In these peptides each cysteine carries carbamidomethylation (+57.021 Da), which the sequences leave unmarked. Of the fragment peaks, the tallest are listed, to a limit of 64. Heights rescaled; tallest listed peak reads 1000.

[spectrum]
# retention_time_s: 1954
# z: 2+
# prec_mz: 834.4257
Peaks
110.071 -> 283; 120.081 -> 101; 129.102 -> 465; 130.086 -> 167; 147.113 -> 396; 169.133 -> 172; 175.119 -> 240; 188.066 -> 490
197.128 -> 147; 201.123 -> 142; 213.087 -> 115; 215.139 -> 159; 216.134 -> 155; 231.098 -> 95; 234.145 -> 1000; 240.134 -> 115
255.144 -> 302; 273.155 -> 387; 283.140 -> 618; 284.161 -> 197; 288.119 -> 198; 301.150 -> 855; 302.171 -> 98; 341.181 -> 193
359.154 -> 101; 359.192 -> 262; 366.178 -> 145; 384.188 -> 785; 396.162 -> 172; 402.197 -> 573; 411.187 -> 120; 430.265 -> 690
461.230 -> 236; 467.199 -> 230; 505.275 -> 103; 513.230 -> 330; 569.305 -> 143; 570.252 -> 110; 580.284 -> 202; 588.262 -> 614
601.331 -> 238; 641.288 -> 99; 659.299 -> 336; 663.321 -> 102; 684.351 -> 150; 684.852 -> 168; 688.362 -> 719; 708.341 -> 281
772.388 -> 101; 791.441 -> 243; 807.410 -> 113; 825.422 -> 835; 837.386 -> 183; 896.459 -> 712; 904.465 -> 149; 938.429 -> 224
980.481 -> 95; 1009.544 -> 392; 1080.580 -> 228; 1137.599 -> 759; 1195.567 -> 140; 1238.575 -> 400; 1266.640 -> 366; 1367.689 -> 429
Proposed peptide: (+43.01)-GSLTEGALAHSGNPVSK (almost certain, 99%)
Modifications: carbamylation on the N-terminus; Formula: C69H114N22O26; Calculated mass: 1666.8275 Da; Matched intensity: 82%; Cleavages seen: 13 of 16; Species: Homo sapiens; Residues whose order the peaks leave open: G1-S2, G12-N13, P14-V15
Matched peaks: 234.145 y2, 301.150 b3, 825.422 y8, 384.188 b4-H2O, 1137.599 y12, 688.362 y7, 896.459 y9, 430.265 y4, 283.140 b3-H2O, 588.262 b6, 402.197 b4, 188.066 b2, 129.102 y1-H2O, 1367.689 y14, 1238.575 b13, 147.113 y1, 1009.544 y10, 273.155 a3, 1266.640 y13, 659.299 b7, 513.230 b5-H2O, 110.071 H immonium, 601.331 y6, 1080.580 y11, 288.119 internal TEG, 284.161 internal PVS, 396.162 internal HSGN, 169.133 internal PV-CO, 684.852 y14++ isotope, 130.086 y1-NH3, 215.139 internal LT, 216.134 y2-H2O, 684.351 y14++, 197.128 internal PV, 569.305 y12++, 201.123 internal SL, 213.087 internal TE-H2O, 807.410 y8-H2O, 570.252 b6-H2O, 505.275 y10++, 359.154 internal TEGA, 772.388 b8, 641.288 b7-H2O, 302.171 internal SLT, 231.098 internal TE, 980.481 b10

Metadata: Source species: Homo sapiens. Sample conditions: clinical group: histologically normal; time: adult; material: lung; extract: basic reversed-phase peptide fractionation; method: basic reversed-phase fractionation, LTQ Orbitrap Velos; fraction: 03. The sample was digested using trypsin. Fragmentation was done with HCD.